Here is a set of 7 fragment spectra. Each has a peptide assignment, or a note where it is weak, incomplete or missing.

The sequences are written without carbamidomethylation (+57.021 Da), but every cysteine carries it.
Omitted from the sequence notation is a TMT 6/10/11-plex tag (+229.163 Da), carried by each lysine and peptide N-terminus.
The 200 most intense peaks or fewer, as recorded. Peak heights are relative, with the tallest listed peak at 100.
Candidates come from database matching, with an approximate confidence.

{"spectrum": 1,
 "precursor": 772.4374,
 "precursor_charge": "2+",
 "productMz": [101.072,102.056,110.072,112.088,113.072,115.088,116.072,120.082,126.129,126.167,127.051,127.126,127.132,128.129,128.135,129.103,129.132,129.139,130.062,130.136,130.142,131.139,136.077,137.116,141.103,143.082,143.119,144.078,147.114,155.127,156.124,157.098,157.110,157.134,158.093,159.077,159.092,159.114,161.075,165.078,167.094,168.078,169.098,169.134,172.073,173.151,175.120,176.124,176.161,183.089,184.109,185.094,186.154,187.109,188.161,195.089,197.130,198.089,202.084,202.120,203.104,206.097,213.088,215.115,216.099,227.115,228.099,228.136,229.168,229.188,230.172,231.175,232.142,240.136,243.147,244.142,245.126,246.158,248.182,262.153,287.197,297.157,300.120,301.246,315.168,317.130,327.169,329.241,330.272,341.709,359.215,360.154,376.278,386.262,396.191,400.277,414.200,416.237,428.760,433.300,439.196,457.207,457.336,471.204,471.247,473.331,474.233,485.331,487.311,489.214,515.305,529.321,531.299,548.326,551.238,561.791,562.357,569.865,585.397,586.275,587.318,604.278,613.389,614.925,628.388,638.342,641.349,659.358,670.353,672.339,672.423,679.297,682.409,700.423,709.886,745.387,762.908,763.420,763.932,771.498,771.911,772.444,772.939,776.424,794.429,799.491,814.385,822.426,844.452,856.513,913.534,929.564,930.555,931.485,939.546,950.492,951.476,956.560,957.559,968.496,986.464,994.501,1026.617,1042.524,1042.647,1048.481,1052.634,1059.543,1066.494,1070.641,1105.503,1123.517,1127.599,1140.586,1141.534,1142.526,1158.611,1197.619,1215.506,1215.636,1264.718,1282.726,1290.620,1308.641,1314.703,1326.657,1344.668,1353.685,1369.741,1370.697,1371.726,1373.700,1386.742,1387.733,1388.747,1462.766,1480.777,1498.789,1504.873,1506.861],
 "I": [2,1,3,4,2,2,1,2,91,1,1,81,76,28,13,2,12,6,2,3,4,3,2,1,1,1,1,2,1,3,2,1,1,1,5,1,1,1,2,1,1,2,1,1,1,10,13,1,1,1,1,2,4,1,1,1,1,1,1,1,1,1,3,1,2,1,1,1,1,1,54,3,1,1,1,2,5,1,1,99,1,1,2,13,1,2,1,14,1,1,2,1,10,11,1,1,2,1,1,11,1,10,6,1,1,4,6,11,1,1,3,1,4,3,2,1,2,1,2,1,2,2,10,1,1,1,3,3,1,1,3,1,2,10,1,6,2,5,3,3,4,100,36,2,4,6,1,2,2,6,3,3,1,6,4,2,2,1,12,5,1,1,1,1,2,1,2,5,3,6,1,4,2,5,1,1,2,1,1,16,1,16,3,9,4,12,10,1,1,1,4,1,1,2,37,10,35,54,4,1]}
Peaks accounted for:
  175.120 y1 +R
  262.153 y2 +S
  474.233 y4 +PD
  587.318 y5 +L
  745.387 y7 +GT
  844.452 y8 +V
  931.485 y9 +S
  1059.543 y10 +Q
  1158.611 y11 +V
  1215.636 y12 +G
  329.241 b1 +V
  386.262 b2 +G
  485.331 b3 +V
  613.389 b4 +Q
  700.423 b5 +S
  799.491 b6 +V
  856.513 b7 +G
  957.559 b8 +T
  1070.641 b9 +L
  1282.726 b11 +PD
  157.110 y1-H2O
  158.093 y1-NH3
  244.142 y2-H2O
  245.126 y2-NH3
  360.154 y3-NH3
  457.207 y4-NH3
  670.353 y6-H2O
  1042.524 y10-NH3
  1197.619 y12-H2O
  682.409 b5-H2O
  939.546 b8-H2O
  1052.634 b9-H2O
  1264.718 b11-H2O
  301.246 a1
  457.336 a3
  585.397 a4
  672.423 a5
  771.498 a6
  929.564 a8
  1042.647 a9
  763.932 prec-NH3²⁺
  772.444 prec²⁺
  129.103 int(GV-CO)
  157.098 int(GV)
  159.077 int(GT)
  159.114 int(SV-CO)
  169.098 int(SV-H2O)
  185.094 int(PD-CO)
  187.109 int(SV)
  198.089 int(QS-H2O)
  213.088 int(PD)
  216.099 int(QS)
  228.136 int(VQ)
  297.157 int(VQS-H2O)
  300.120 int(PDS)
  315.168 int(VQS)
  101.072 immonium Q
  112.088 immonium R-NH3
  230.172 tag ion
  126.129 reporter ion
  127.126 reporter ion
  127.132 reporter ion
  128.129 reporter ion
  128.135 reporter ion
  129.132 reporter ion
  129.139 reporter ion
  130.136 reporter ion
  130.142 reporter ion
  131.139 reporter ion
  176.124 y1+i
  231.175 tag ion+i
  772.939 prec²⁺+i
Putative IDs:
1. VGVQSVGTLPDSR | 99%
Theoretical neutral mass: 1542.8569 Da
Residues whose order the peaks leave open: P10-D11

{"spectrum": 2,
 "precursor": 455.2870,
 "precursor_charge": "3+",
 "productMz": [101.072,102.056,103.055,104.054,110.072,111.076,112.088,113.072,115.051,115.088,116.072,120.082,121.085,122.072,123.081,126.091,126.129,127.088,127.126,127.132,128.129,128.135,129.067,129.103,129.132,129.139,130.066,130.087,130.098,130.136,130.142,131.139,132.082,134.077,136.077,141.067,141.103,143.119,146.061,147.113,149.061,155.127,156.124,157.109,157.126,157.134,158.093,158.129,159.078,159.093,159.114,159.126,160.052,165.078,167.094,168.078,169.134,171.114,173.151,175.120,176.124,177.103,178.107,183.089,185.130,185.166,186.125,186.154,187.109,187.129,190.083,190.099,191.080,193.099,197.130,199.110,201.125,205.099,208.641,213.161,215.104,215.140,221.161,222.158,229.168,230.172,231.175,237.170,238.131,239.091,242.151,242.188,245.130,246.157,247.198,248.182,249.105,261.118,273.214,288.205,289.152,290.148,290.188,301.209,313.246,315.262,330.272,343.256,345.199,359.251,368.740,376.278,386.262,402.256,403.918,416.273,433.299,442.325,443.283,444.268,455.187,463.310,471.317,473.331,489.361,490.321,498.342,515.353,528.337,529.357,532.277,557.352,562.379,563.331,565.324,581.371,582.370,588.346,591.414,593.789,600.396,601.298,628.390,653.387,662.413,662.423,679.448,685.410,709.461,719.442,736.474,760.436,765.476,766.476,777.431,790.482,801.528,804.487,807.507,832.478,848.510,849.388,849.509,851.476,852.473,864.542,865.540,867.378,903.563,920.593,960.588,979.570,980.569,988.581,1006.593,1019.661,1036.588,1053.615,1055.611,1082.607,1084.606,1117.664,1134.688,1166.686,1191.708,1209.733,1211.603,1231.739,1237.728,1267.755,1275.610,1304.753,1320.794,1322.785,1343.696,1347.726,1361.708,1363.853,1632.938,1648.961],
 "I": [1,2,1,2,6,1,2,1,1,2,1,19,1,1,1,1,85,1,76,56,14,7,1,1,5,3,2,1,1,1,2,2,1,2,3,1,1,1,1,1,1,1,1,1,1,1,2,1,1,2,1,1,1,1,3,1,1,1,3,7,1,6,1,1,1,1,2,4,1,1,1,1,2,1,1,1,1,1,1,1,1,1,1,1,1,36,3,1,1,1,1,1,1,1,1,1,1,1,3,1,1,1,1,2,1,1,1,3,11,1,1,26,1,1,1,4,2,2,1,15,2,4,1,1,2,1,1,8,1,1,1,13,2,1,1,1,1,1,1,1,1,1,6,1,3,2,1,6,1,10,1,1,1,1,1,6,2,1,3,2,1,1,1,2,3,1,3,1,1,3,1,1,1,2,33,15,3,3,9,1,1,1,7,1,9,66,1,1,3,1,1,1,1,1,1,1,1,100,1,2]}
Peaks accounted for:
  376.278 y1 +K
  679.448 y3 +FR
  736.474 y4 +G
  368.740 y4²⁺
  807.507 y5 +A
  920.593 y6 +L
  1019.661 y7 +V
  345.199 b1 +D
  444.268 b2 +V
  557.352 b3 +L
  628.390 b4 +A
  685.410 b5 +G
  832.478 b6 +F
  988.581 b7 +R
  359.251 y1-NH3
  515.353 y2-NH3
  662.423 y3-NH3
  719.442 y4-NH3
  790.482 y5-NH3
  903.563 y6-NH3
  416.273 a2
  529.357 a3
  600.396 a4
  804.487 a6
  960.588 a7
  1363.853 prec
  242.151 int(LAG)
  112.088 immonium R-NH3
  120.082 immonium F
  230.172 tag ion
  126.129 reporter ion
  127.126 reporter ion
  127.132 reporter ion
  128.129 reporter ion
  128.135 reporter ion
  129.132 reporter ion
  129.139 reporter ion
  130.136 reporter ion
  130.142 reporter ion
  131.139 reporter ion
  121.085 immonium F+i
  231.175 tag ion+i
Putative IDs:
1. DVLAGFRK | 99%
Theoretical neutral mass: 1362.8389 Da
Residues whose order the peaks leave open: none

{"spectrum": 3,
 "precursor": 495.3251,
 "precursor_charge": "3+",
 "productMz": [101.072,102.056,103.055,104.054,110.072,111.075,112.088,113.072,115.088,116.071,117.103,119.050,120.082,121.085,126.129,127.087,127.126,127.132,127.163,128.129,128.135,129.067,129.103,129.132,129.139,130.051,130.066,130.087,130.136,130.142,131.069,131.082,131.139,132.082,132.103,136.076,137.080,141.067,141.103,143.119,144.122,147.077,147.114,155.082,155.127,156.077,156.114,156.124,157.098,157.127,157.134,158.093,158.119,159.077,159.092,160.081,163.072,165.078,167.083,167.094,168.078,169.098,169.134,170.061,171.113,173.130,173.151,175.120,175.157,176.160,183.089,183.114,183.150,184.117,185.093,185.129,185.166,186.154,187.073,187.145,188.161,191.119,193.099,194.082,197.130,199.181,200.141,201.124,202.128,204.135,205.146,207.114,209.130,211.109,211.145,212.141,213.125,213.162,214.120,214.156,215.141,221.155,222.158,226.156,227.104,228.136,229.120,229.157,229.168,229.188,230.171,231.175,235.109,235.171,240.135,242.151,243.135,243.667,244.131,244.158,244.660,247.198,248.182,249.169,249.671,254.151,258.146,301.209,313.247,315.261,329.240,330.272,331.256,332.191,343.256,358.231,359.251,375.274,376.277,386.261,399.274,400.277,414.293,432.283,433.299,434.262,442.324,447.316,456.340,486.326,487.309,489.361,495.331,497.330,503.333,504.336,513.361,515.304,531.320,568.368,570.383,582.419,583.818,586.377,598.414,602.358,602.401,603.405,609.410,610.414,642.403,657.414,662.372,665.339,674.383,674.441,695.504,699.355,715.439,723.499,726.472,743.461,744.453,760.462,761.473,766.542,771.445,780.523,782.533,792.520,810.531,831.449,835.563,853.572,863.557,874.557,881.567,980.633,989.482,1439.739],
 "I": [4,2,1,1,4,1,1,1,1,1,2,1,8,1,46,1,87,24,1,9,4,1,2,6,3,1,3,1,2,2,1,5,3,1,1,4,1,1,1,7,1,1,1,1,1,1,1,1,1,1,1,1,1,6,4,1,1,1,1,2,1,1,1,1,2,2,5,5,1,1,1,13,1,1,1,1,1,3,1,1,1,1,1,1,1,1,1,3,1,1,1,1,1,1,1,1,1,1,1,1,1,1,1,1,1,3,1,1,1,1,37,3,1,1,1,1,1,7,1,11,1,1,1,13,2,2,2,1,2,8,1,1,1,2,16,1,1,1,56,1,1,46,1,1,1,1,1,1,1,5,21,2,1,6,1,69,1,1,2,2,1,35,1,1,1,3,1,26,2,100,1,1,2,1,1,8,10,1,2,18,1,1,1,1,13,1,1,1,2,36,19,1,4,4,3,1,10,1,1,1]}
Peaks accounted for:
  376.277 y1 +K
  504.336 y2 +Q
  603.405 y3 +V
  674.441 y4 +A
  761.473 y5 +S
  874.557 y6 +I
  343.256 b1 +L
  400.277 b2 +G
  497.330 b3 +P
  610.414 b4 +L
  723.499 b5 +I
  810.531 b6 +S
  881.567 b7 +A
  980.633 b8 +V
  359.251 y1-NH3
  486.326 y2-H2O
  487.309 y2-NH3
  244.158 y2-NH3²⁺
  586.377 y3-NH3
  657.414 y4-NH3
  743.461 y5-H2O
  744.453 y5-NH3
  792.520 b6-H2O
  863.557 b7-H2O
  315.261 a1
  582.419 a4
  695.504 a5
  782.533 a6
  853.572 a7
  127.087 int(GP-CO)
  131.082 int(SA-CO)
  141.067 int(SA-H2O)
  143.119 int(AV-CO)
  155.082 int(GP)
  159.077 int(SA)
  171.113 int(AV)
  173.130 int(IS-CO)
  183.114 int(IS-H2O)
  183.150 int(PL-CO)
  200.141 int(VQ-CO)
  201.124 int(IS)
  211.145 int(PL)
  228.136 int(VQ)
  240.135 int(SAV-H2O)
  258.146 int(SAV)
  101.072 immonium Q
  230.171 tag ion
  126.129 reporter ion
  127.126 reporter ion
  127.132 reporter ion
  128.129 reporter ion
  128.135 reporter ion
  129.132 reporter ion
  129.139 reporter ion
  130.136 reporter ion
  130.142 reporter ion
  131.139 reporter ion
  144.122 int(AV-CO)+i
  160.081 int(SA)+i
  184.117 int(IS-H2O)+i
  202.128 int(IS)+i
  231.175 tag ion+i
  244.660 y2-NH3²⁺+i
Putative IDs:
1. LGPLISAVQK | 99%
Theoretical neutral mass: 1482.9539 Da
Residues whose order the peaks leave open: none

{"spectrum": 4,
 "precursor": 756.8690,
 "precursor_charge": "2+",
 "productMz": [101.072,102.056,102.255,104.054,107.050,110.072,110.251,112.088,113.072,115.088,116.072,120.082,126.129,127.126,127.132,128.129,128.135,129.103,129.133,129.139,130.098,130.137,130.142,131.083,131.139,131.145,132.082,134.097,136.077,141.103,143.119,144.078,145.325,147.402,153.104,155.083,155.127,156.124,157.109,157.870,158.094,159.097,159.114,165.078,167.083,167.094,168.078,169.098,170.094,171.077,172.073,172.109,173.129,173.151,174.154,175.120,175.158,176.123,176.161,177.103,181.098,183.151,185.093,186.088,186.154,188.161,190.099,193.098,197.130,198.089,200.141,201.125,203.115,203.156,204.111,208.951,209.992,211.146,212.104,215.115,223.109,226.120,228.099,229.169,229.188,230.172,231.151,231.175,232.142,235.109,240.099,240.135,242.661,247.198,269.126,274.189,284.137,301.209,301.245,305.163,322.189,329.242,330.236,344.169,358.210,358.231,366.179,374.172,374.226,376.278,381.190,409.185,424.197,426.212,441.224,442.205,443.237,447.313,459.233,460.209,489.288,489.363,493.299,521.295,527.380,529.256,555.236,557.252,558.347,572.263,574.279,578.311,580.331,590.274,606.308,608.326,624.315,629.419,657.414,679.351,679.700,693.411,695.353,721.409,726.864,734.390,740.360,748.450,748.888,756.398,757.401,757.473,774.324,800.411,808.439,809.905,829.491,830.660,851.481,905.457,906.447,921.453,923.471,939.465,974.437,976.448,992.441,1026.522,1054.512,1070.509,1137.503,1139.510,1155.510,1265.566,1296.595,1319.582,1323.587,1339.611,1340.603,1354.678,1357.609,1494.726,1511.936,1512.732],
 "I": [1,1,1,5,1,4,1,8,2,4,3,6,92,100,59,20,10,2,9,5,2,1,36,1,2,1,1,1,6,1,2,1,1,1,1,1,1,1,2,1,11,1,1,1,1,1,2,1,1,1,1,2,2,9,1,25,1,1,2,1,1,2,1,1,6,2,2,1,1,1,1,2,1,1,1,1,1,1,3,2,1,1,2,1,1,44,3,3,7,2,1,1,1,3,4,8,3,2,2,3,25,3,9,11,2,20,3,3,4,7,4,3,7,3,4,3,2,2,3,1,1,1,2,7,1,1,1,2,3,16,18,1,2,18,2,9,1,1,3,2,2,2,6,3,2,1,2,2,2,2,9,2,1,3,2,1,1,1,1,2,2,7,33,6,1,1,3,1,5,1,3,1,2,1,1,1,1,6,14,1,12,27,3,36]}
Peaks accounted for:
  175.120 y1 +R
  232.142 y2 +G
  443.237 y4 +PN
  590.274 y5 +M[+15.9949]
  992.441 y9
  1155.510 y10 +Y
  358.231 b1 +Q
  521.295 b2 +Y
  608.326 b3 +S
  721.409 b4 +L
  808.439 b5 +S
  923.471 b6 +D
  1070.509 b7 +M[+15.9949]
  157.109 y1-H2O
  158.094 y1-NH3
  215.115 y2-NH3
  426.212 y4-NH3
  774.324 y7-H2O
  974.437 y9-H2O
  1137.503 y10-H2O
  905.457 b6-H2O
  906.447 b6-NH3
  330.236 a1
  493.299 a2
  580.331 a3
  693.411 a4
  1512.732 prec
  269.126 int(PNG)
  101.072 immonium Q
  104.054 immonium M
  112.088 immonium R-NH3
  136.077 immonium Y
  230.172 tag ion
  126.129 reporter ion
  127.126 reporter ion
  127.132 reporter ion
  128.129 reporter ion
  128.135 reporter ion
  129.133 reporter ion
  129.139 reporter ion
  130.137 reporter ion
  130.142 reporter ion
  131.139 reporter ion
  131.145 reporter ion
  159.097 y1-NH3+i
  176.123 y1+i
  231.175 tag ion+i
Putative IDs:
1. QYSLSDM[+15.9949]PNGR | 55%
2. QYSLSDMP[+15.9949]NGR | 40%

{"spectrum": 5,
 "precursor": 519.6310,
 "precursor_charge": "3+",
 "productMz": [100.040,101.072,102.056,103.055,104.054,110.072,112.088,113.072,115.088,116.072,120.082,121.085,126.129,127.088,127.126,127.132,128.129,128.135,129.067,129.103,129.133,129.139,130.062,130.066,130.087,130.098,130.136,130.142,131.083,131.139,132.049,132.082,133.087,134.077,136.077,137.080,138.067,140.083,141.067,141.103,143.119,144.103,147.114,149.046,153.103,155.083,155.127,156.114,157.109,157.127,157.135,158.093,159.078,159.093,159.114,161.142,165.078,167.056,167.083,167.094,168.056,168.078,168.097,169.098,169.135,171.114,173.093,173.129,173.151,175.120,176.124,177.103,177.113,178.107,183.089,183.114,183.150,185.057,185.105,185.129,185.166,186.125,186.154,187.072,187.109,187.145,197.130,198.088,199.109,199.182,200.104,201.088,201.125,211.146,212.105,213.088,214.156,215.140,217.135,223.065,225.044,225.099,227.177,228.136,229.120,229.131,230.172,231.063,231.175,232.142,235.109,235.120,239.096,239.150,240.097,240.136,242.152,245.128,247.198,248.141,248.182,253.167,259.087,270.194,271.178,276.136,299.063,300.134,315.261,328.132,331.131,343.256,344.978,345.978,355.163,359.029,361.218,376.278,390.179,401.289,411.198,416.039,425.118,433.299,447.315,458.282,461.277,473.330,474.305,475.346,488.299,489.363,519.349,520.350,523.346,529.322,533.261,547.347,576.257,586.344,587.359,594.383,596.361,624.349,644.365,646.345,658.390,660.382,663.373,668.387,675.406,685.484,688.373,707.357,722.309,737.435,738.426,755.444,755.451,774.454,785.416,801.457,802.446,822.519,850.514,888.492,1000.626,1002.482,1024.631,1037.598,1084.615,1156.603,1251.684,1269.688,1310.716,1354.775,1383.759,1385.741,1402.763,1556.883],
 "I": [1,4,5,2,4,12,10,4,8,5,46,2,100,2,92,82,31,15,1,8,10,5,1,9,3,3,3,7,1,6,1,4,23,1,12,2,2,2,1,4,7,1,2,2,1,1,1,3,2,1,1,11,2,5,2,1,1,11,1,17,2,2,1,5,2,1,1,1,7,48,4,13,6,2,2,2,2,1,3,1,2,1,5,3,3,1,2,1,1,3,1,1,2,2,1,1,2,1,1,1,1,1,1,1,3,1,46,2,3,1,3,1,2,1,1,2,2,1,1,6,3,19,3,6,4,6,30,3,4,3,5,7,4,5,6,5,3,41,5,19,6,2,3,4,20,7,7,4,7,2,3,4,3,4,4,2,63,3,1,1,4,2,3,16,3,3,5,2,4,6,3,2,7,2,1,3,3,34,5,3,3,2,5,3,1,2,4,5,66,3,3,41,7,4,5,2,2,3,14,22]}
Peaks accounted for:
  175.120 y1 +R
  401.289 y3 +LL
  587.359 y5 +AD
  658.390 y6 +A
  755.444 y7 +P
  1024.631 y9 +LR
  533.261 b3 +MGD
  646.345 b4 +L
  802.446 b5 +R
  1156.603 b9
  1269.688 b10 +L
  157.109 y1-H2O
  158.093 y1-NH3
  270.194 y2-H2O
  271.178 y2-NH3
  737.435 y7-H2O
  785.416 b5-NH3
  1251.684 b10-H2O
  774.454 a5
  1556.883 prec
  240.136 int(PAA)
  355.163 int(PAAD)
  104.054 immonium M
  112.088 immonium R-NH3
  230.172 tag ion
  126.129 reporter ion
  127.126 reporter ion
  127.132 reporter ion
  128.129 reporter ion
  128.135 reporter ion
  129.133 reporter ion
  129.139 reporter ion
  130.136 reporter ion
  130.142 reporter ion
  131.139 reporter ion
  176.124 y1+i
  231.175 tag ion+i
Putative IDs:
1. MGDLRPAADLLR | 99%
Theoretical neutral mass: 1555.8707 Da
Residues whose order the peaks leave open: M1-D3, A8-D9

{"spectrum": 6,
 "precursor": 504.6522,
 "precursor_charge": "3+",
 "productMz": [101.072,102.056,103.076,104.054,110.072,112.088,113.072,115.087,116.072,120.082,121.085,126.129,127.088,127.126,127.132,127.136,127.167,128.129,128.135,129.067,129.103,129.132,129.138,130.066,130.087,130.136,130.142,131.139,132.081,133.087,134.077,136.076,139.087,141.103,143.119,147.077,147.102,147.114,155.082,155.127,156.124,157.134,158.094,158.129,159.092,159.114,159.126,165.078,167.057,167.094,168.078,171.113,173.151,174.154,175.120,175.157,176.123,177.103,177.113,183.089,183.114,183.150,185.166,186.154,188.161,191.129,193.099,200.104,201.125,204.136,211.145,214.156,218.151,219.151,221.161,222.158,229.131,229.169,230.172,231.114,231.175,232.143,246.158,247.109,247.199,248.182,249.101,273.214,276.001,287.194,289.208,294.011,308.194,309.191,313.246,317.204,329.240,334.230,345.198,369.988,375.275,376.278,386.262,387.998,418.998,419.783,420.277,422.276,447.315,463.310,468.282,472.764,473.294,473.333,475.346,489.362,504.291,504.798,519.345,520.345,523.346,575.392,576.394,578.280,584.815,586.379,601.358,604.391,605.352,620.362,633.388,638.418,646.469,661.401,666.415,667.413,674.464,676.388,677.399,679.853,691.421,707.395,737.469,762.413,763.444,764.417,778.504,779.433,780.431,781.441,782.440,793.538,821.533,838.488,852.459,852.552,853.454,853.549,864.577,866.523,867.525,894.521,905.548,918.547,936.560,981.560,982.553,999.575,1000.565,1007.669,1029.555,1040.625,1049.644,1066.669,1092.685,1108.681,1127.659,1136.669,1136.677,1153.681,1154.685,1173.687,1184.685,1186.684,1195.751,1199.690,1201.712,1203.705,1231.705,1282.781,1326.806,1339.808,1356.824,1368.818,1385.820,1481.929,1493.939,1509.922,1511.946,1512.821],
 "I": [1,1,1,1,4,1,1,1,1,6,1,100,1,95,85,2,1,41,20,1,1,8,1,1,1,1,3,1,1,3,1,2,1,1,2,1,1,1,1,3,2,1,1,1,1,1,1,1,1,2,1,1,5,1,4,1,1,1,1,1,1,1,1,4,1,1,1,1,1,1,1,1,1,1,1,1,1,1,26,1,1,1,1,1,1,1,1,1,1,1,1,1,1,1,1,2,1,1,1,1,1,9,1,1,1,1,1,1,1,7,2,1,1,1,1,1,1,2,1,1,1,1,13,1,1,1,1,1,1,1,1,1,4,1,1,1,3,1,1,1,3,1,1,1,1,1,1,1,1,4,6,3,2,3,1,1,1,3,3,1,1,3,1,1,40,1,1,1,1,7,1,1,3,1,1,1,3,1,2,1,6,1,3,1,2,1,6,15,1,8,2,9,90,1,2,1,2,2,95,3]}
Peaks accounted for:
  376.278 y1 +K
  463.310 y2 +S
  576.394 y3 +I
  691.421 y4 +D
  838.488 y5 +F
  1195.751 y6 +K
  317.204 b1 +S
  674.464 b2 +K
  821.533 b3 +F
  936.560 b4 +D
  1049.644 b5 +I
  1136.677 b6 +S
  918.547 b4-H2O
  289.208 a1
  646.469 a2
  793.538 a3
  1108.681 a6
  1511.946 prec
  620.362 int(KFD)
  120.082 immonium F
  230.172 tag ion
  126.129 reporter ion
  127.126 reporter ion
  127.132 reporter ion
  127.136 reporter ion
  128.129 reporter ion
  128.135 reporter ion
  129.132 reporter ion
  129.138 reporter ion
  130.136 reporter ion
  130.142 reporter ion
  131.139 reporter ion
  121.085 immonium F+i
  231.175 tag ion+i
Putative IDs:
1. SKFDISK | 99%
Theoretical neutral mass: 1510.9328 Da
Residues whose order the peaks leave open: none

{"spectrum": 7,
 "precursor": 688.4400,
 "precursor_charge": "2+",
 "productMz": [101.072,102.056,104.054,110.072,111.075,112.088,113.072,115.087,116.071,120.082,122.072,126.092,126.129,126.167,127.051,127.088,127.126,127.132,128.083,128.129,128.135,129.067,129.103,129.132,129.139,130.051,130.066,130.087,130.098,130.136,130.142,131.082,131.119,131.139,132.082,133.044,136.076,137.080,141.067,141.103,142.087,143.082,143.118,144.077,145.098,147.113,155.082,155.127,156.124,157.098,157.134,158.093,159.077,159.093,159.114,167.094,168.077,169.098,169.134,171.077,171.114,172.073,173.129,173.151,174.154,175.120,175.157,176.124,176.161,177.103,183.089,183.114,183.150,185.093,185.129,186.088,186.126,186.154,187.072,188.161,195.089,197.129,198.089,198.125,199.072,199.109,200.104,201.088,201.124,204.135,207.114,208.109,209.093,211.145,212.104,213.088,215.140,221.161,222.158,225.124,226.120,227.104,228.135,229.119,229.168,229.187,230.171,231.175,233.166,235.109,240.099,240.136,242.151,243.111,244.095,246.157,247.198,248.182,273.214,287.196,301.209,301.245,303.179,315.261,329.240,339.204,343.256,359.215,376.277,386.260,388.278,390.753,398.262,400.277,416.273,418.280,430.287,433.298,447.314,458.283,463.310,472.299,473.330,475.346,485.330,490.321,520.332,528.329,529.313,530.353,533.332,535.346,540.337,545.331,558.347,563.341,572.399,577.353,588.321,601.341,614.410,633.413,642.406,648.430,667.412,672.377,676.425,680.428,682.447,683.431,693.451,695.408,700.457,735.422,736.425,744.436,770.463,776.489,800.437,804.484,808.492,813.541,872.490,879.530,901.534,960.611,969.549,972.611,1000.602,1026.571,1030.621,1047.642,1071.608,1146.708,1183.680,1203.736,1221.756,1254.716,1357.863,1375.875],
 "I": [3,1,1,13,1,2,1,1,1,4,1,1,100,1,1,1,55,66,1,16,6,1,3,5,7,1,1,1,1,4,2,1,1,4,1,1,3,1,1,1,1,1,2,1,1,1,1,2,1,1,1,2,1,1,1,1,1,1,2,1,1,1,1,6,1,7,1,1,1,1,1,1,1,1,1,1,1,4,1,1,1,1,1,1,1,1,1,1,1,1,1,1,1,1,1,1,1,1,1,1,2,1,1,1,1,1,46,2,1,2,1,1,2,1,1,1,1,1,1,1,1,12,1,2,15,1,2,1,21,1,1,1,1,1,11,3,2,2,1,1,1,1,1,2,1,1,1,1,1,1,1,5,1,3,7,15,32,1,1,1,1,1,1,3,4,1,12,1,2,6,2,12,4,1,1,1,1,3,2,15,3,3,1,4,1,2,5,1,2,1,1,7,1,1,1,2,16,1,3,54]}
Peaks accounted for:
  376.277 y1 +K
  475.346 y2 +V
  572.399 y3 +P
  700.457 y4 +Q
  813.541 y5 +I
  960.611 y6 +F
  1047.642 y7 +S
  329.240 b1 +V
  416.273 b2 +S
  563.341 b3 +F
  676.425 b4 +I
  804.484 b5 +Q
  901.534 b6 +P
  1000.602 b7 +V
  682.447 y4-H2O
  683.431 y4-NH3
  472.299 y6-NH3²⁺
  1030.621 y7-NH3
  398.262 b2-H2O
  545.331 b3-H2O
  301.245 a1
  388.278 a2
  535.346 a3
  648.430 a4
  776.489 a5
  972.611 a7
  1375.875 prec
  339.204 int(IQP)
  101.072 immonium Q
  120.082 immonium F
  230.171 tag ion
  126.129 reporter ion
  127.126 reporter ion
  127.132 reporter ion
  128.129 reporter ion
  128.135 reporter ion
  129.132 reporter ion
  129.139 reporter ion
  130.136 reporter ion
  130.142 reporter ion
  131.139 reporter ion
  231.175 tag ion+i
Putative IDs:
1. VSFIQPVK | 99%
Theoretical neutral mass: 1374.8641 Da
Residues whose order the peaks leave open: none

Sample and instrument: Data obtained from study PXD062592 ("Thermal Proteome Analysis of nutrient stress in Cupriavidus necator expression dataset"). This sample is of Cupriavidus necator H16 origin. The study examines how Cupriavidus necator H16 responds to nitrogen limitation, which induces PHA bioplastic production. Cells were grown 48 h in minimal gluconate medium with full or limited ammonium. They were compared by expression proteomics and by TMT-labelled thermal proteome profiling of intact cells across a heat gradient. Proteolytic enzyme: trypsin. For these measurements the instrument was Q Exactive. Charge deconvolution was applied to those fragments whose charge was readable.